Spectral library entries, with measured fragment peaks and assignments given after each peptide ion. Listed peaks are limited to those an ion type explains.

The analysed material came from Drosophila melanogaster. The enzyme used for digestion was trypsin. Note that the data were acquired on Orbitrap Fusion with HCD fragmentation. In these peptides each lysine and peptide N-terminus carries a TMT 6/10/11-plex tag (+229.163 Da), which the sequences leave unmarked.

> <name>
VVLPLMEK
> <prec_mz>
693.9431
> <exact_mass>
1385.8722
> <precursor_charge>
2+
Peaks
pico 846.496 intens. 100 (y5)
pico 428.307 intens. 76 (b2)
pico 230.170 intens. 68 (cleaved tag)
pico 329.238 intens. 58 (b1)
pico 541.391 intens. 57 (b3)
pico 376.275 intens. 29 (y1)
pico 301.243 intens. 29 (a1)
pico 959.580 intens. 24 (y6)
pico 1058.648 intens. 22 (y7)
pico 636.359 intens. 22 (y3)
pico 505.318 intens. 17 (y2)
pico 400.312 intens. 10 (a2)
pico 513.396 intens. 9 (a3)
pico 751.528 intens. 9 (b5)
pico 749.443 intens. 8 (y4)
pico 211.144 intens. 5 (internal-LP)
pico 882.569 intens. 5 (b6)
pico 1011.611 intens. 4 (b7)
pico 183.149 intens. 3 (internal-LP-28)
pico 638.444 intens. 3 (b4)
pico 471.227 intens. 3 (internal-PLME)
pico 828.485 intens. 2 (y5-18)
pico 423.751 intens. 2 (y5^2)
pico 723.533 intens. 2 (a5)
pico 342.184 intens. 2 (internal-PLM)
pico 487.308 intens. 2 (y2-18)
pico 854.574 intens. 1 (a6)
Conf.: 0.99